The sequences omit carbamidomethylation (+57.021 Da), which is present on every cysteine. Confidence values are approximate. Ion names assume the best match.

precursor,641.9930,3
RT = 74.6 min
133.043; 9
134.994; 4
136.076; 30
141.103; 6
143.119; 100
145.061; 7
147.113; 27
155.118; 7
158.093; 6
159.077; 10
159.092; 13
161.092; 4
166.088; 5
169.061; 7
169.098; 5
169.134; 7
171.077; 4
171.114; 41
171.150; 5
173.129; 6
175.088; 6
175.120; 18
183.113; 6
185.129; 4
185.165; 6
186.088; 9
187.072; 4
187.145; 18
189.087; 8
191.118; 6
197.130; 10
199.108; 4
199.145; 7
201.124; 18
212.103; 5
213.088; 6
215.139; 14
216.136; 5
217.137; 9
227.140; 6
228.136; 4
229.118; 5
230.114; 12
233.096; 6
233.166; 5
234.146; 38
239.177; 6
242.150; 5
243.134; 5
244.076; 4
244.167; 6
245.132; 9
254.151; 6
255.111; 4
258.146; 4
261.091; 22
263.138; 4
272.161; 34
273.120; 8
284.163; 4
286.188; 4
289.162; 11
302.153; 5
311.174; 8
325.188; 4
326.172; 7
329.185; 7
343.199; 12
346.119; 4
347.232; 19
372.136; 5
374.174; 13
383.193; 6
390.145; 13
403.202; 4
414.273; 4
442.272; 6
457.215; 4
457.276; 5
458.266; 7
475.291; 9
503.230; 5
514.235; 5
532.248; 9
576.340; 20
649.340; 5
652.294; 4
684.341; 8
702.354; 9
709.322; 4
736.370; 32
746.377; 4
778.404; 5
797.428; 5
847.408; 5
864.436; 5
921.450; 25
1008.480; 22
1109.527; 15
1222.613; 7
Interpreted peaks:
ion	m/z
y1	147.11
y2	234.15
y3	347.23
y4	475.29
y5	576.34
y6	736.37
y7	864.44
y8	921.45
y9	1008.48
y10	1109.53
y11	1222.61
b2	171.11
b3	272.16
b4	329.19
b5	442.27
b7	702.35
y2-H2O	216.14
y4-H2O	457.28
y4-NH3	458.27
y7-NH3	847.41
b3-H2O	254.15
b4-H2O	311.17
b7-H2O	684.34
b8-H2O	797.43
a2	143.12
a3	244.17
a5	414.27
int SG	145.06
int GQ-CO	158.09
int TG	159.08
int TS-CO	161.09
int TS-H2O	171.08
int VT-CO	173.13
int VT-H2O	183.11
int GQ	186.09
int LT-CO	187.15
int TS	189.09
int LT-H2O	197.13
int VT	201.12
int TQ-H2O	212.10
int LT	215.14
int LM-CO	217.14
int TQ	230.11
int ME-CO	233.10
int QL	242.15
int EL	243.13
int LM	245.13
int SGQ-H2O	255.11
int VTG	258.15
int ME	261.09
int SGQ	273.12
int GLM	302.15
int TQL-H2O	325.19
int TQL	343.20
int GQC	346.12
int QCT-H2O	372.14
int LME	374.17
int QCT	390.15
int TGLM	403.20
int CTQL	503.23
imm C(cam)	133.04
Possible sequences:
1. AVTGLMELTSGQCTQLSK (confidence 0.99)
Elemental formula: C79H138N22O29S2
Share of listed intensity explained: 75%
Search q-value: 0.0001
Protein: Small soluble cyt c (naxL, Q1Q7P4)
Position in protein: 44-61
Taxon: Kuenenia stuttgartiensis
Neutral mass: 1922.957 Da
Residues whose order the peaks leave open: A1-V2, M6-E7

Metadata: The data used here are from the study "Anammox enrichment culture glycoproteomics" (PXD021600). The study's record names Candidatus Kuenenia stuttgartensis and Candidatus Brocadia sapporoensis. Bead-beating lysis, TCA precipitation, reduction/alkylation, trypsin digestion, HLB desalting, optional ZIC glycopeptide enrichment or in-gel digestion; nanoLC C18 on Q Exactive Plus, DDA top10 (MS2 17K or 140K resolution). Experimental condition: material: enrichment culture biomass. The protease here was trypsin. Which fragmentation method? HCD.